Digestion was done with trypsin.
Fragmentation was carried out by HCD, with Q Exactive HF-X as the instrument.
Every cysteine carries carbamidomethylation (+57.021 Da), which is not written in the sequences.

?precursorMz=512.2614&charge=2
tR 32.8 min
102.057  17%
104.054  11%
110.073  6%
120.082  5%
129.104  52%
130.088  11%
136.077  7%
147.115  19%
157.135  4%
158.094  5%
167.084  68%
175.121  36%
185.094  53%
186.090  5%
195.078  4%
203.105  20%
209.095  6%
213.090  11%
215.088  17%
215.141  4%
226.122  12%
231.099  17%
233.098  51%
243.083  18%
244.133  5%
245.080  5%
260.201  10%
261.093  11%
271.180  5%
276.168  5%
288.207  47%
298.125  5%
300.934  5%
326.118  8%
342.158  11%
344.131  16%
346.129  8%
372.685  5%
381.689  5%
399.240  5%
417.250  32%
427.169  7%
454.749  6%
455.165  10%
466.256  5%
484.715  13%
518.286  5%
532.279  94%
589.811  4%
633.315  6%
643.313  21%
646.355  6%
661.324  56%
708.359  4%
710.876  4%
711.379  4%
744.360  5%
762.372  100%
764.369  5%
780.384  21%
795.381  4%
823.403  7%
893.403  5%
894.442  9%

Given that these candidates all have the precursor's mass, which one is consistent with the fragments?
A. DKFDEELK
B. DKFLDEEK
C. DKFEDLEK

Result: A, DKFDEELK. Matched b and y ions: 7 for A, 5 for B and 5 for C.

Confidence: 99%
Ion assignments: 147.115 [y1] | 260.201 [y2] | 518.286 [y4] | 633.315 [y5] | 780.384 [y6] | 454.749 [y7++] | 244.133 [b2] | 129.104 [y1-H2O] | 130.088 [y1-NH3] | 762.372 [y6-H2O] | 381.689 [y6-H2O++] | 226.122 [b2-H2O] | 102.057 [immonium E] | 120.082 [immonium F]